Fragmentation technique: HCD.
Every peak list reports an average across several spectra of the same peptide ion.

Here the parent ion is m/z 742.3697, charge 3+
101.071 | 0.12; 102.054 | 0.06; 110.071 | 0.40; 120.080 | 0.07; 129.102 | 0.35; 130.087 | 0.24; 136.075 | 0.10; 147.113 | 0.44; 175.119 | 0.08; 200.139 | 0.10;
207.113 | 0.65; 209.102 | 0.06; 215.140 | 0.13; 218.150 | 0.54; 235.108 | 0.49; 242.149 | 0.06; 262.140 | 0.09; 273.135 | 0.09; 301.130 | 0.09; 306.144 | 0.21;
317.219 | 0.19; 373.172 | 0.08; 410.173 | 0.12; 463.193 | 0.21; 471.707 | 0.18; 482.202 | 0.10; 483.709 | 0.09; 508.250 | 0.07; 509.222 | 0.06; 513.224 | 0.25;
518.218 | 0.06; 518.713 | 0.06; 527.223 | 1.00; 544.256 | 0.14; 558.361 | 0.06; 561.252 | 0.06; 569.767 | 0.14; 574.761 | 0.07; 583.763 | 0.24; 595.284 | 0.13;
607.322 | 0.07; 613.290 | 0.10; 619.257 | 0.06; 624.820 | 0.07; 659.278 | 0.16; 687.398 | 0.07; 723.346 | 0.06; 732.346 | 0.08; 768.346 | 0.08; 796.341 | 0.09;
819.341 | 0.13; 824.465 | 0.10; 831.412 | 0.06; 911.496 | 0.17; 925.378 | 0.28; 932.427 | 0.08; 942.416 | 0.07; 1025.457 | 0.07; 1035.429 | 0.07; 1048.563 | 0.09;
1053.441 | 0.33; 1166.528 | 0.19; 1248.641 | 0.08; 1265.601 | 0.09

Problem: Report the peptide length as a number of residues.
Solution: It contains 20 residues.

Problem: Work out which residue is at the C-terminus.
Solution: It is lysine (K).

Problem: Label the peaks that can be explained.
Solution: 147.113: y1; 218.150: y2; 317.219: y3; 558.361: y5; 824.465: y7; 911.496: y8; 1048.563: y9; 1248.641: y11; 624.820: y11^2+; 215.140: b2; 129.102: y1-18; 130.087: y1-17; 200.139: y2-18; 306.144: SFA internal; 482.202: SHEQ internal; 508.250: HEQL internal; 101.071: immonium Q; 102.054: immonium E; 110.071: immonium H; 120.080: immonium F

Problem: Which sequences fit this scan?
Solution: ITEADGRSFAEHSHEQLVAK, probability 99%